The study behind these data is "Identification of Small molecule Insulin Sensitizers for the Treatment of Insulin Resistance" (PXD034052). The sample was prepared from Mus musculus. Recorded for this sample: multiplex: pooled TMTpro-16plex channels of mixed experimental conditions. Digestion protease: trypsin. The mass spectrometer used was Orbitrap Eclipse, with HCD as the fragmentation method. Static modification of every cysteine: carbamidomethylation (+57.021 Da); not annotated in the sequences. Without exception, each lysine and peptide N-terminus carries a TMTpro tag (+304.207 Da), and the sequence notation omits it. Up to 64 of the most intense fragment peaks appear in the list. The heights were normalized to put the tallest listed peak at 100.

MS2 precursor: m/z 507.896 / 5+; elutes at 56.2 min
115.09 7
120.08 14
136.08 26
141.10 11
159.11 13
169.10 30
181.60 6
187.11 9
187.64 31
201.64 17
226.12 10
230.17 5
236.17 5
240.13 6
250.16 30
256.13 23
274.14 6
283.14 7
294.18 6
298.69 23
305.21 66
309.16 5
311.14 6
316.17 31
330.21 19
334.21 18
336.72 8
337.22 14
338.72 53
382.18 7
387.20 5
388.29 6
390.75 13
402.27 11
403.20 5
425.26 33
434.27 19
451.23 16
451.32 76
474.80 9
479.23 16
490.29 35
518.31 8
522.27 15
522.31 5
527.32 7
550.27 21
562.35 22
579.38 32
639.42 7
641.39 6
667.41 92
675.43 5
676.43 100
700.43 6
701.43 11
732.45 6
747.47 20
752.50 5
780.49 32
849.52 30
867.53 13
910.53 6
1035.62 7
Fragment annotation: y1 (451.32); y2 (579.38); y3 (676.43); y3²⁺ (338.72); y4 (747.47); y5 (910.53); b1 (402.27); b4 (667.41); b5 (780.49); b6 (867.53); y2-NH3 (562.35); y3-NH3²⁺ (330.21); b6-H2O (849.52); b8-H2O (1035.62); a4 (639.42); a5 (752.50); internal PA-CO (141.10); internal SV-CO (159.11); internal PA (169.10); internal SV (187.11); internal PQ (226.12); internal APA (240.13); internal SAP (256.13); internal SVS (274.14); internal FY-CO (283.14); internal FY (311.14); internal PAF (316.17); internal AFY (382.18); internal APAF (387.20); internal PAFY (479.23); internal PAFYA (550.27); F immonium (120.08); Y immonium (136.08); intact tag (305.21)
Possible sequences:
#1 PPPAISVSVSAPAFYAPQK (prob. 0.99)
Modifications: only the fixed ones
Chemical formula: C107[13C]14H189N23[15N]4O31
Theoretical neutral mass: 2534.4394 Da
Bonds covered: 9 of 18
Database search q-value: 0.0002
Observed mass: 2534.444 Da
Order taken from the database: P2-A4, V7-F14